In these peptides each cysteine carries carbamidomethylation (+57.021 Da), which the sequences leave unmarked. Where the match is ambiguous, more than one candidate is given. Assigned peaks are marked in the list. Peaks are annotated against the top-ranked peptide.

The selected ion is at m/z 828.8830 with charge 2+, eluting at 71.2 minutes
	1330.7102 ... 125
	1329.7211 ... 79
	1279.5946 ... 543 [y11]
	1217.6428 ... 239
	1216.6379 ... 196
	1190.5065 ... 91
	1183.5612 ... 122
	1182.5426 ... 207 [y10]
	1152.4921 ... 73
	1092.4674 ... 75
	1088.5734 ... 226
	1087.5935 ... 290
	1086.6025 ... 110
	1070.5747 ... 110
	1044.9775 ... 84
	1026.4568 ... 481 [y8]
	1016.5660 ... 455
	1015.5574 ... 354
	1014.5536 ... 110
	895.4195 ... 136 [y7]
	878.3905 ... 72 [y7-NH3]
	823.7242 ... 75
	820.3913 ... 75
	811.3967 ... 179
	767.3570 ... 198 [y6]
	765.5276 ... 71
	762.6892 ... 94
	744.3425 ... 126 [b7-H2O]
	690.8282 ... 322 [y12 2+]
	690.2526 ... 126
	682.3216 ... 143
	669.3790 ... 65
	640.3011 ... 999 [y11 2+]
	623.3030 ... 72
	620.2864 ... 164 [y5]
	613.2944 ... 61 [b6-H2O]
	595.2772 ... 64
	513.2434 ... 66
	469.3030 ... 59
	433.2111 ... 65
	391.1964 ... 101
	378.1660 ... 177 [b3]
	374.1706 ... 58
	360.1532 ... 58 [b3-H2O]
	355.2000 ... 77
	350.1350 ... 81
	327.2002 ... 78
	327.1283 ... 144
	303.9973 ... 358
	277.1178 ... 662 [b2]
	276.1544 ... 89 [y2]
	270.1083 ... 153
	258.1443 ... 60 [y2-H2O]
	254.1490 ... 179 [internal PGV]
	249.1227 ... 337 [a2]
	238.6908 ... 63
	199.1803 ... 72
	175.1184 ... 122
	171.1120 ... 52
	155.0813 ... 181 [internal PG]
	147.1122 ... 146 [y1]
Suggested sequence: FETPGVMQFTNEEK
How sure: confident
Modifications: none
Molecular formula: C73H109N17O25S
Calculated monoisotopic mass: 1655.7501 Da
Precursor mass error: +0.8 ppm
Bond coverage: 9 of 13
Observed mass: 1655.751 Da

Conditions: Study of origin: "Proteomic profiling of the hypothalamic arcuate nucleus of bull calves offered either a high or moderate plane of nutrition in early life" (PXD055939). Species: Bos taurus. The study asks how a high versus moderate plane of nutrition from 2 to 12 weeks of age affects the proteome of the hypothalamic arcuate nucleus in dairy bull calves, in the context of earlier reproductive development. Arcuate nucleus tissue was collected at 12 weeks of age from calves in both diet groups and analysed by label-free proteomics, alongside miRNA and mRNA sequencing. Experimental condition: material: hypothalamic arcuate nucleus. Proteolytic enzyme: trypsin. Acquisition: HCD on Q Exactive HF.